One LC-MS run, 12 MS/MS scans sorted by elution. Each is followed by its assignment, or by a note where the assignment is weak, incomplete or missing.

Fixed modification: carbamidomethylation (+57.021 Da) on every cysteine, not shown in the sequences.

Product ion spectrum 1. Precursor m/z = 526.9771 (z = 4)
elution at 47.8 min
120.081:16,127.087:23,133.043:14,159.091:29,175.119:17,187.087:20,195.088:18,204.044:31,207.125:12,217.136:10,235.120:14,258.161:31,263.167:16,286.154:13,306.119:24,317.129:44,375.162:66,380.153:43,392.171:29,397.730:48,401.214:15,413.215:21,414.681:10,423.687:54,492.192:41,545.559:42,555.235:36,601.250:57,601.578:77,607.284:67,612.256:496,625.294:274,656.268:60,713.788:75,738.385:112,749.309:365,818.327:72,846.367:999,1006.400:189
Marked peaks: 120.081 [imm. F]; 133.043 [imm. C(cam)]; 159.091 [imm. W]; 175.119 [y1]; 195.088 [internal-GH]; 207.125 [internal-PH-CO]; 235.120 [internal-PH]; 258.161 [a2]; 286.154 [b2]; 375.162 [y6++]; 392.171 [y3]; 423.687 [y7++]; 492.192 [internal-SFCP]; 545.559 [y14+++]; 555.235 [y4]; 612.256 [y5]; 656.268 [y11++]; 713.788 [y12++]; 749.309 [y6]; 846.367 [y7]; 1006.400 [y8]
Interpretation: VWQGHAN[Deamidated]ASFCPHGYGCR - 85%
Matched intensity: 73%

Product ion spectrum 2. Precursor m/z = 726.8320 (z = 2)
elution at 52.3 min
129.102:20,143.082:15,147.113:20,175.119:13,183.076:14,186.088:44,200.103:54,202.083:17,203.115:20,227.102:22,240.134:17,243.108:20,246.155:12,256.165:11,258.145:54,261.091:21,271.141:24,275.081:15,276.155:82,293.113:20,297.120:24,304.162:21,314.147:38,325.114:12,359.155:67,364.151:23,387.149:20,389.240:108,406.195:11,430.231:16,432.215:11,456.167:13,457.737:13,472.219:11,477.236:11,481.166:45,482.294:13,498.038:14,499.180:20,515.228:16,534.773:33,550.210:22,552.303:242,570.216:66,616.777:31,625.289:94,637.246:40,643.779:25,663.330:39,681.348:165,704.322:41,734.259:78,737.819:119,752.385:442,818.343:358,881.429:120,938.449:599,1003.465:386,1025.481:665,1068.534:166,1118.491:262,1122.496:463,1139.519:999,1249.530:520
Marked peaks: 129.102 [y1-H2O]; 147.113 [y1]; 186.088 [b2]; 200.103 [internal-AQ]; 202.083 [internal-NS]; 243.108 [internal-QN]; 258.145 [y2-H2O]; 276.155 [y2]; 293.113 [internal-EY]; 297.120 [b3-NH3]; 314.147 [b3]; 364.151 [internal-AEY]; 387.149 [internal-GEAE]; 389.240 [y3]; 406.195 [internal-EYI]; 432.215 [y7-H2O++]; 477.236 [internal-AEYI]; 552.303 [y4]; 625.289 [y11-H2O++]; 663.330 [y5-H2O]; 681.348 [y5]; 752.385 [y6]; 881.429 [y7]; 938.449 [y8]; 1025.481 [y9]; 1122.496 [y10-NH3]; 1139.519 [y10]
Interpretation: [Carbamyl]-AAQNSGEAEYIEK - 80%

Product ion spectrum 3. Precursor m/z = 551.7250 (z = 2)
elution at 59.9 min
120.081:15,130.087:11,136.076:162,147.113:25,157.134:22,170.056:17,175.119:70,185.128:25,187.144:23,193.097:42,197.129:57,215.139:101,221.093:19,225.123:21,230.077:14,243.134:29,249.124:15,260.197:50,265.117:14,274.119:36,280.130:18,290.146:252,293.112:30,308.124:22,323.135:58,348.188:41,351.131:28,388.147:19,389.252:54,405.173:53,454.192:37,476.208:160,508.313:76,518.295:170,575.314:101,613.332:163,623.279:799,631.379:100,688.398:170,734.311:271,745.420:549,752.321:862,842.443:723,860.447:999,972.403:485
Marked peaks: 120.081 [imm. F]; 136.076 [imm. Y]; 170.056 [b2-H2O]; 175.119 [y1]; 193.097 [internal-GY-CO]; 221.093 [internal-GY]; 265.117 [internal-YE-CO]; 290.146 [y2]; 293.112 [internal-YE]; 323.135 [a3]; 351.131 [b3]; 388.147 [y3-NH3]; 405.173 [y3]; 476.208 [y4]; 623.279 [y5]; 734.311 [y6-H2O]; 752.321 [y6]; 972.403 [y8]
Interpretation: [Carbamyl]-SGYEFADDR - 85%
Matched intensity: 48%

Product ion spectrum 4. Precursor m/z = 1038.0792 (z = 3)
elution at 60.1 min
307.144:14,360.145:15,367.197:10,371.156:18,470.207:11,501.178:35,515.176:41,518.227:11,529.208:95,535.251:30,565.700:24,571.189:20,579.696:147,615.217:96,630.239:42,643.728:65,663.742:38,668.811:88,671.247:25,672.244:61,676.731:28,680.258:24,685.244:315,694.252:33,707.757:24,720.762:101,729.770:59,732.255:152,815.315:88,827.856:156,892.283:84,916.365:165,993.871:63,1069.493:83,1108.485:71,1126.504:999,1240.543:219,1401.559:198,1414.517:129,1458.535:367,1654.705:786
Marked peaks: 307.144 [y2]; 360.145 [b2]; 470.207 [y3]; 515.176 [b7++]; 529.208 [internal-PGVCD]; 571.189 [b8-NH3++]; 579.696 [b8++]; 615.217 [b9++]; 630.239 [y4]; 643.728 [b10++]; 685.244 [b11-H2O++]; 694.252 [b11++]; 720.762 [b12-H2O++]; 729.770 [b12++]; 732.255 [b5]; 815.315 [y6]; 827.856 [y14++]; 892.283 [b6]; 916.365 [y7]; 993.871 [b17++]; 1108.485 [y9-H2O]; 1126.504 [y9]; 1401.559 [y11]; 1458.535 [b12]; 1654.705 [y14]
Interpretation: [Carbamyl]-CRPCDCHEAGTAPGVCDPLTGQCYCK - 90%
Matched intensity: 83%

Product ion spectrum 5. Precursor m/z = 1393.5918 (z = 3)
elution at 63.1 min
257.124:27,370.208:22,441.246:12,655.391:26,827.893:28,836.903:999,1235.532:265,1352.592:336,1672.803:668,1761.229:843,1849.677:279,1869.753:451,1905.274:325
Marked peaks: 257.124 [b3]; 370.208 [b4]; 441.246 [b5]; 655.391 [y7]; 827.893 [y16-H2O++]; 836.903 [y16++]; 1235.532 [y24++]; 1352.592 [y26++]; 1672.803 [y16]; 1761.229 [y33++]; 1869.753 [y35++]; 1905.274 [y36++]
Interpretation: [Carbamyl]-GVGLAGCPSACQCNPHGSYGGTCDPATGQCSCRPGVGGLR - 40%

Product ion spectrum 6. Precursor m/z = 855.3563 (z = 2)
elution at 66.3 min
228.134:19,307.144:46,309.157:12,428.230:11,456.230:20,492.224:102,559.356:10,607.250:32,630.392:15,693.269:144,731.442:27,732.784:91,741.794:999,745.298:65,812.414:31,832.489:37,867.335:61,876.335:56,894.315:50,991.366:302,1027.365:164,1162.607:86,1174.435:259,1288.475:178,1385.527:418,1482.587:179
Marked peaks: 228.134 [b2]; 307.144 [y2]; 309.157 [internal-NPP]; 492.224 [y4]; 607.250 [y5]; 693.269 [y11++]; 732.784 [y12-H2O++]; 741.794 [y12++]; 745.298 [internal-PPNFCE]; 867.335 [y7]; 1027.365 [y8]; 1174.435 [y9]; 1288.475 [y10]; 1385.527 [y11]; 1482.587 [y12]
Interpretation: LNPPNFCEMDGQCK - 99%
Matched intensity: 81%

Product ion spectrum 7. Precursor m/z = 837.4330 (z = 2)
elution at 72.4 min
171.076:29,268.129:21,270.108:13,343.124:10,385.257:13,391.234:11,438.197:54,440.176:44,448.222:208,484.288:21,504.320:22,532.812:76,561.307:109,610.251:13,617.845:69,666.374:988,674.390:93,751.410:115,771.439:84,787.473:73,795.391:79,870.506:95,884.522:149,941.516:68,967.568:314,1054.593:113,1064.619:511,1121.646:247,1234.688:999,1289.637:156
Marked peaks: 171.076 [internal-P[Oxidation]G]; 268.129 [internal-P[Oxidation]GP]; 343.124 [b4]; 391.234 [internal-PPPV]; 438.197 [internal-P[Oxidation]GPP[Oxidation]G]; 440.176 [b5]; 448.222 [y4]; 484.288 [y9++]; 504.320 [internal-PPPVI]; 532.812 [y10++]; 561.307 [y5]; 610.251 [b7]; 617.845 [y12++]; 666.374 [y13++]; 674.390 [y6]; 751.410 [y15++]; 870.506 [y8]; 967.568 [y9]; 1064.619 [y10]; 1121.646 [y11]; 1234.688 [y12]
Interpretation: GDP[Oxidation]GPP[Oxidation]GPPPVILP[Oxidation]GMK - 65% / GDP[Oxidation]GPP[Oxidation]GPPPVILPGM[Oxidation]K - 10%

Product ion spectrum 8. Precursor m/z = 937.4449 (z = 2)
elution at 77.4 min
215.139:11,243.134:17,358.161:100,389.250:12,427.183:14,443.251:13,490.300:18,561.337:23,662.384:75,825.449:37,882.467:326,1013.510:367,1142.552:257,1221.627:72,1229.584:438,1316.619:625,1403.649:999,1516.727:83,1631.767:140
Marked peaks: 215.139 [a2]; 243.134 [b2]; 358.161 [b3]; 389.250 [y3]; 490.300 [y4]; 561.337 [y5]; 662.384 [y6]; 825.449 [y7]; 882.467 [y8]; 1013.510 [y9]; 1142.552 [y10]; 1229.584 [y11]; 1316.619 [y12]; 1403.649 [y13]; 1516.727 [y14]; 1631.767 [y15]
Interpretation: LEN[Deamidated]LSSSEMGYTATLTR - 90%
Matched intensity: 97%

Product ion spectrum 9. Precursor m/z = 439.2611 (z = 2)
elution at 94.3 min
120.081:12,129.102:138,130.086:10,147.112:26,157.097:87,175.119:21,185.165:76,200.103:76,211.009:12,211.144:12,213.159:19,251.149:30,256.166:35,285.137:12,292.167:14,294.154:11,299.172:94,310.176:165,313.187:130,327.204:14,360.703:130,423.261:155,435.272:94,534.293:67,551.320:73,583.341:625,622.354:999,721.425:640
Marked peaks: 129.102 [a1]; 130.086 [y1-NH3]; 147.112 [y1]; 157.097 [b1]; 200.103 [internal-AQ]; 256.166 [b2]; 292.167 [y2-H2O]; 299.172 [internal-VAQ]; 310.176 [y2]; 313.187 [internal-AQL]; 327.204 [b3]; 423.261 [y3]; 534.293 [y4-NH3]; 551.320 [y4]; 622.354 [y5]; 721.425 [y6]
Interpretation: [Carbamyl]-LVAQLYK - 90%
Matched intensity: 72%

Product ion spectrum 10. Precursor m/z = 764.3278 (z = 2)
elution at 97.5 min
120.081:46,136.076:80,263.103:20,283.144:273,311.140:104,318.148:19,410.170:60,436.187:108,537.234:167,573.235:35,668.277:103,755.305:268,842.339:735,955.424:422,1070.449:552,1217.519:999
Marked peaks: 120.081 [imm. F]; 136.076 [imm. Y]; 263.103 [internal-FN[Deamidated]]; 283.144 [a2]; 311.140 [b2]; 410.170 [internal-FFN[Deamidated]]; 436.187 [y3]; 537.234 [y4]; 573.235 [b4]; 668.277 [y5]; 755.305 [y6]; 842.339 [y7]; 955.424 [y8]; 1070.449 [y9]; 1217.519 [y10]
Interpretation: YFFN[Deamidated]LSSMTCEK - 99%
Matched intensity: 100%

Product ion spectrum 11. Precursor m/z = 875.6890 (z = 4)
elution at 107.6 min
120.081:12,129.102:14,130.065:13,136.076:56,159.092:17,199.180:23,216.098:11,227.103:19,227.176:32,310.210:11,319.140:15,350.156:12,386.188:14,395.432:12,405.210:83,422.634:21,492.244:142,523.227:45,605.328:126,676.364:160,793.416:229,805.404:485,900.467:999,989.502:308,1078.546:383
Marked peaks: 129.102 [y1-H2O]; 136.076 [imm. Y]; 159.092 [imm. W]; 199.180 [a2]; 216.098 [internal-SQ]; 227.176 [b2]; 405.210 [y4]; 492.244 [y5]; 605.328 [y6]; 676.364 [y7]; 793.416 [b15++]; 805.404 [y8]; 900.467 [b17++]; 1078.546 [b20-H2O++]
Interpretation: LLLSQLDSHPSHSAVVN[Deamidated]WTSYASSIEALSSGNK - 90%
Matched intensity: 85%

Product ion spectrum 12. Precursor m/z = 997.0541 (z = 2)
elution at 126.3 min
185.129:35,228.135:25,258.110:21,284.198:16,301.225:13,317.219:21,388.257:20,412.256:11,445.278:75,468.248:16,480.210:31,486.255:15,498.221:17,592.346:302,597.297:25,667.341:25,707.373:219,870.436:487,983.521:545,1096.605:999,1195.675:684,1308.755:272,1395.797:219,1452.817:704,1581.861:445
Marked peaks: 185.129 [b2]; 228.135 [internal-VQ]; 258.110 [internal-QE]; 284.198 [b3]; 317.219 [y3]; 388.257 [y4]; 412.256 [b4]; 445.278 [y5]; 592.346 [y6]; 667.341 [b7-H2O]; 707.373 [y7]; 870.436 [y8]; 983.521 [y9]; 1096.605 [y10]; 1195.675 [y11]; 1308.755 [y12]; 1395.797 [y13]; 1452.817 [y14]; 1581.861 [y15]
Interpretation: LAVQEGSLVLLYDFGAGLK - 99%
Matched intensity: 98%

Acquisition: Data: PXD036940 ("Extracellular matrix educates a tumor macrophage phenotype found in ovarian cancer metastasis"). Sample source (organism): Homo sapiens. Recorded for this sample: clinical group: ovarian cancer metastasis; extract: ECM enrichment, urea solubilization, trypsin digest. Protein digestion was performed with trypsin. Data were collected on Q Exactive.